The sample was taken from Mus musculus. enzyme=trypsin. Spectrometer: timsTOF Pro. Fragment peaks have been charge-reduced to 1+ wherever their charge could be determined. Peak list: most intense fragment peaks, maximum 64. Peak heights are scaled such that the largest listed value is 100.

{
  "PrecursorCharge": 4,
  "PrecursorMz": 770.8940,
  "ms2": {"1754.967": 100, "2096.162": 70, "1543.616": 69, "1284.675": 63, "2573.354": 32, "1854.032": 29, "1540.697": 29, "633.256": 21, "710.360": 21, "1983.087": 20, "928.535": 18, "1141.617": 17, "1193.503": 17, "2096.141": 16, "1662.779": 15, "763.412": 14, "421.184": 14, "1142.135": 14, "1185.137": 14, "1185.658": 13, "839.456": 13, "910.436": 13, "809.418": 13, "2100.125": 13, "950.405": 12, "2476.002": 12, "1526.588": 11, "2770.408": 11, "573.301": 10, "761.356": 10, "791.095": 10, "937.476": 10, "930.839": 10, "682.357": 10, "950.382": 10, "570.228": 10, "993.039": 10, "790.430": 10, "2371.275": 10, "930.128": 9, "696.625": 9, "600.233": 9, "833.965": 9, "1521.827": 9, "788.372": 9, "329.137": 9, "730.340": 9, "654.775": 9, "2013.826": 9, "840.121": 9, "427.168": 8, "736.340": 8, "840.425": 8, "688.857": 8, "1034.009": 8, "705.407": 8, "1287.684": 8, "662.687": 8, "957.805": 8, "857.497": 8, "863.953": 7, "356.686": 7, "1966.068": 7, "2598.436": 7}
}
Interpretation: YENTGFSWLEVTIQKPHLQVHATPER
Estimated probability: 0.99
Modified residues: none; Chemical formula: C140H210N38O41; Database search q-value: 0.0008; Protein's organism: Mus musculus
Labelled peaks:
| m/z | ion |
|---|---|
| 421.184 | internal FSW |
| 573.301 | y5 |
| 710.360 | y6 |
| 790.430 | y20^3 |
| 809.418 | y7 |
| 839.456 | y21^3 |
| 937.476 | y8 |
| 1141.617 | y19^2 |
| 1185.137 | y20^2 |
| 1284.675 | y11 |
| 1754.967 | y15 |
| 1854.032 | y16 |
| 1966.068 | y17-17 |
| 1983.087 | y17 |
| 2096.162 | y18 |
| 2573.354 | y22 |
| 2770.408 | y24-18 |